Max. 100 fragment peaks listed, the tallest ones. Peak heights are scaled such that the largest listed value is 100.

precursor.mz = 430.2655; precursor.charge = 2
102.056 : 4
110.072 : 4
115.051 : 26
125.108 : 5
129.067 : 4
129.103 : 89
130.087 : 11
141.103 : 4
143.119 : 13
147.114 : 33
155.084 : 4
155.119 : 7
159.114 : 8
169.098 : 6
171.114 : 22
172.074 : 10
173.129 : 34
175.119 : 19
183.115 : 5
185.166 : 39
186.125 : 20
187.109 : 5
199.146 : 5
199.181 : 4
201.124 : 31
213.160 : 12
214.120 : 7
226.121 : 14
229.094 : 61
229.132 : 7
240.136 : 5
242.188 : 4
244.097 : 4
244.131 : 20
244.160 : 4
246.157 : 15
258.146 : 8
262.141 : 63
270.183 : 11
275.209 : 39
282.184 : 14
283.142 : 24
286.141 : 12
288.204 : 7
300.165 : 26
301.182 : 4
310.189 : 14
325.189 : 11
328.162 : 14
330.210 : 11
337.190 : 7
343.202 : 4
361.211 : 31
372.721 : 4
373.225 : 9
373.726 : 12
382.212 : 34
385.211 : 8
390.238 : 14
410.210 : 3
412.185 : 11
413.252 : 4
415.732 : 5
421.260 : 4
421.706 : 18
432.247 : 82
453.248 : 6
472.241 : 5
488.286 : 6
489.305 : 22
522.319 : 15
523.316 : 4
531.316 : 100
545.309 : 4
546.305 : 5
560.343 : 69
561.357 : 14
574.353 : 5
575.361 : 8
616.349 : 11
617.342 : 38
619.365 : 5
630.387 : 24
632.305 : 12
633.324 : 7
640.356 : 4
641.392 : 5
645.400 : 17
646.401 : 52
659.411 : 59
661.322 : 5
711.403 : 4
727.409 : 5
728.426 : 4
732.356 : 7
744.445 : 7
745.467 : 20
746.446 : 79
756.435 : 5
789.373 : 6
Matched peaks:
* 129.103 = y1-H2O+
* 130.087 = y1-NH3+
* 147.114 = y1+
* 173.129 = a2+
* 183.115 = b2-H2O+
* 201.124 = b2+
* 240.136 = internal SVA-H2O
* 258.146 = internal SVA
* 270.183 = internal VAV
* 275.209 = y2+
* 282.184 = b3-H2O+
* 286.141 = internal AVD
* 330.210 = y6++
* 343.202 = internal VDK
* 373.726 = y7++
* 385.211 = internal VAVD
* 390.238 = y3+
* 421.260 = precursor-H2O++
* 489.305 = y4+
* 560.343 = y5+
* 659.411 = y6+
* 746.446 = y7+
What it could be: {"LSVAVDKK": 0.90}
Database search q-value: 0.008 | Source protein: L,D-TPase catalytic domain-containing protein (C3Y92_19920, A0A4V0YRD1)

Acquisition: Protein cleavage by trypsin. Spectra from Orbitrap Exploris 480, fragmentation method HCD.